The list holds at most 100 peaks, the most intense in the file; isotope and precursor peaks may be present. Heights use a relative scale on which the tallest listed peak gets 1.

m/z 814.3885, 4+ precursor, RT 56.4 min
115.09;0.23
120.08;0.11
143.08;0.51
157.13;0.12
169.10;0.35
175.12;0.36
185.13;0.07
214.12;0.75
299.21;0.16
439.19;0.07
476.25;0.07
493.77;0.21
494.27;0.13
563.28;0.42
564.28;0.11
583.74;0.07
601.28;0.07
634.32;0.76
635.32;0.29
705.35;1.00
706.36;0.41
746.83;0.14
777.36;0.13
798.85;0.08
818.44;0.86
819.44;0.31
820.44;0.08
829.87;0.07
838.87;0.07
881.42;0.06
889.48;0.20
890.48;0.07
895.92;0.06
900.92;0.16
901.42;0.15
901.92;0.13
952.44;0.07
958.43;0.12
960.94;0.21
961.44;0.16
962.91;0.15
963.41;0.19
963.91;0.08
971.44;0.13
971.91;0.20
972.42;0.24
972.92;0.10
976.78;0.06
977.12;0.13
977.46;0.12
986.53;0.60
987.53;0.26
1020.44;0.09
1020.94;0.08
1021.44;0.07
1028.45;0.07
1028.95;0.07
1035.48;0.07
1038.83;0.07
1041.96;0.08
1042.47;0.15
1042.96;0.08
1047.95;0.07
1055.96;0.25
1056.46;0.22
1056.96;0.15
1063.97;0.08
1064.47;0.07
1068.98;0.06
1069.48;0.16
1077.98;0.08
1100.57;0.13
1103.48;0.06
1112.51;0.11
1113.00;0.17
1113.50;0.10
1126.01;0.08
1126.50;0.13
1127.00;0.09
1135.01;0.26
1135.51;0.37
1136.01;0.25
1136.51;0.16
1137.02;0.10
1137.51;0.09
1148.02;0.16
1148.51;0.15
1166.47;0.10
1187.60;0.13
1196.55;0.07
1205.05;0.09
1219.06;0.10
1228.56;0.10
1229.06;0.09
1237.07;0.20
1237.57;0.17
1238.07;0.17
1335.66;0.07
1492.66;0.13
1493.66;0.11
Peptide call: AAALGGNNISIIEDDPSLMFSNPALAASVSDR + a calcium ion in place of two protons (+37.947 Da) (site open)
Estimated confidence: 90%
Alternatives: nothing close
Interpreted peaks: 115.09 [a2], 120.08 [imm F], 143.08 [b2], 157.13 [int(AL-CO)], 169.10 [int(PA)], 175.12 [y1], 185.13 [int(AL)], 214.12 [b3], 476.25 [y4], 493.77 [y10^2+], 494.27 [y10^2+ isotope], 563.28 [y5], 564.28 [y5 isotope], 634.32 [y6], 635.32 [y6 isotope], 705.35 [y7], 706.36 [y7 isotope], 818.44 [y8], 819.44 [y8 isotope], 820.44 [y8 2nd isotope], 889.48 [y9], 890.48 [y9 isotope], 958.43 [y18^2+], 986.53 [y10], 987.53 [y10 isotope], 1100.57 [y11], 1187.60 [y12], 1228.56 [y23-NH3^2+], 1229.06 [y23-NH3^2+ isotope], 1237.07 [y23^2+], 1237.57 [y23^2+ isotope], 1238.07 [y23^2+ 2nd isotope], 1492.66 [b15], 1493.66 [b15 isotope]

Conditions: Organism: Prevotella intermedia ATCC 25611 = DSM 20706. The sample: strain: ATCC 25611. Cleavage enzyme: trypsin. The instrument used was Orbitrap Fusion Lumos.